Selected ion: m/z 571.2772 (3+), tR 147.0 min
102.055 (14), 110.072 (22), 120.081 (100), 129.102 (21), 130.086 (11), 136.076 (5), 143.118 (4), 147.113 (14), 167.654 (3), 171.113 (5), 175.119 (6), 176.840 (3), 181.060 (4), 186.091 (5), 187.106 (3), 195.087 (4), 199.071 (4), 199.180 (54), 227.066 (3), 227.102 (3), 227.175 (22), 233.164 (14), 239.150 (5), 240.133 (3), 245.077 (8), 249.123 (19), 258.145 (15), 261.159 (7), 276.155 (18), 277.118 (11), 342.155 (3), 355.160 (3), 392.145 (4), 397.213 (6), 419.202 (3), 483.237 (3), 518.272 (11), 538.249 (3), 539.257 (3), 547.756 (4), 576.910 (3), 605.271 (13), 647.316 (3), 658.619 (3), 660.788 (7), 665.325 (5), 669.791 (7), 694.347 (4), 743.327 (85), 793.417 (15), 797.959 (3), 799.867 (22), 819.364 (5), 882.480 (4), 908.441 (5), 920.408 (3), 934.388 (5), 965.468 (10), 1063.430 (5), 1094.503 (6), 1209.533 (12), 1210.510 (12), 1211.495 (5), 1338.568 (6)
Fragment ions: immonium F at 120.081; y12 2+ at 743.327; a2 at 199.180; b2 at 227.175; y13 2+ at 799.867; y1-H2O at 129.102; internal FE-CO at 249.123; y2 at 276.155; y6 at 793.417; y2-H2O at 258.145; y1 at 147.113; immonium E at 102.055; internal LF-CO at 233.164; y10 2+ at 605.271; y10 at 1209.533; y1-NH3 at 130.086; internal DVRF at 518.272; internal FE at 277.118; y8 at 965.468; internal ED at 245.077; y11 2+ at 669.791; y11-H2O 2+ at 660.788; internal LF at 261.159; y9 at 1094.503; y11 at 1338.568; y6 2+ at 397.213; y7 at 908.441; internal FED at 392.145; y5 at 694.347; y9 2+ at 547.756; internal ED-H2O at 227.066; internal RFD at 419.202; y8 2+ at 483.237; y4 at 538.249
Best hit: ILFEDEGDVRFDEK
Posterior probability: 0.99
Other contenders: none close
Modified residues: none
Precursor error: -0.2 ppm
Share of listed intensity explained: 80%
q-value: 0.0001
Precursor neutral mass: 1710.810 Da
Order not fixed by the main ion series: F11-D12

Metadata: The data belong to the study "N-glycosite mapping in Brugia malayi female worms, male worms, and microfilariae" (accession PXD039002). Source species: Brugia malayi. Conditions of this sample: material: whole worms; time: adult male; treatment: PNGase F deglycosylation in 18O water; extract: total tryptic peptides (no enrichment). Proteolysis was carried out with trypsin. Instrument: Q Exactive.